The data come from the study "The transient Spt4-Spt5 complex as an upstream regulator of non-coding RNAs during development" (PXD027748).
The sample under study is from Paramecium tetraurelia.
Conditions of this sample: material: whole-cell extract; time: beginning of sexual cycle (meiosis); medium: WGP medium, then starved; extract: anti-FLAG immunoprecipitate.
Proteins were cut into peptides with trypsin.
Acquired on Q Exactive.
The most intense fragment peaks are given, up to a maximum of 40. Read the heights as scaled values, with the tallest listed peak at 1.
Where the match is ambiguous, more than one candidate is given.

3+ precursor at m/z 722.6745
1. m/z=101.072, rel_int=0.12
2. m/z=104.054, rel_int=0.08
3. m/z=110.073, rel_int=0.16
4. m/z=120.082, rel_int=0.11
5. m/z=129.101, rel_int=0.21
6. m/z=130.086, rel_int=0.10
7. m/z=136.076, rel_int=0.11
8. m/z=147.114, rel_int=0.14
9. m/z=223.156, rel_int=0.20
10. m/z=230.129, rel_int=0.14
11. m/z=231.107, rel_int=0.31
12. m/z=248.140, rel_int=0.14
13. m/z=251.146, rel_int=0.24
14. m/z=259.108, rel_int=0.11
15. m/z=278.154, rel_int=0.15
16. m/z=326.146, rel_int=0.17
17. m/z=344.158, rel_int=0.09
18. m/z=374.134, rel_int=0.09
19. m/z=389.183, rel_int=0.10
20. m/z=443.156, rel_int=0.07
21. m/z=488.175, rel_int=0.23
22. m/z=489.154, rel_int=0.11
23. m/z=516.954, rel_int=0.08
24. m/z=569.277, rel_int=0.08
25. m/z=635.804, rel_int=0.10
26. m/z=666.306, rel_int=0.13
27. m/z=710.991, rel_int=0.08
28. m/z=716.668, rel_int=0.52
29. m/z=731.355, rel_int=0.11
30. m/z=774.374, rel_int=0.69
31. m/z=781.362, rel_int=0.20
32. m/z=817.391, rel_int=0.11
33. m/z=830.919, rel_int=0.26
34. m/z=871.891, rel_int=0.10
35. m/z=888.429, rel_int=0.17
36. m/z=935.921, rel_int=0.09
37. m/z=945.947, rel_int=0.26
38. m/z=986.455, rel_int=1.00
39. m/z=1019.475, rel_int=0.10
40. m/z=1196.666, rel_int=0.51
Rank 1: QFDDIPRPGHADFTYQMK
Confidence: 99%
Formula: C97H140N26O29S | Calculated monoisotopic mass: 2165.0000 Da | Precursor error: +0.8 ppm | Protein: chorismate synthase (GSPATT00016892001, A0DHI8) | Protein positions: 96-113
Ions assigned: a1+ 101.072; imm M 104.054; imm H 110.073; imm F 120.082; y1-H2O+ 129.101; y1-NH3+ 130.086; imm Y 136.076; y1+ 147.114; a2+ 248.140; b2-NH3+ 259.108; y2+ 278.154; b3-NH3+ 374.134; y3-NH3+ 389.183; b4-H2O+ 488.175; b4-NH3+ 489.154; y4+ 569.277; b12-H2O++ 666.306; precursor-H2O+++ 716.668; y13++ 774.374; y6+ 817.391; y14++ 830.919; b15-H2O++ 871.891; y15++ 888.429; b16-H2O++ 935.921; y16++ 945.947; y17++ 1019.475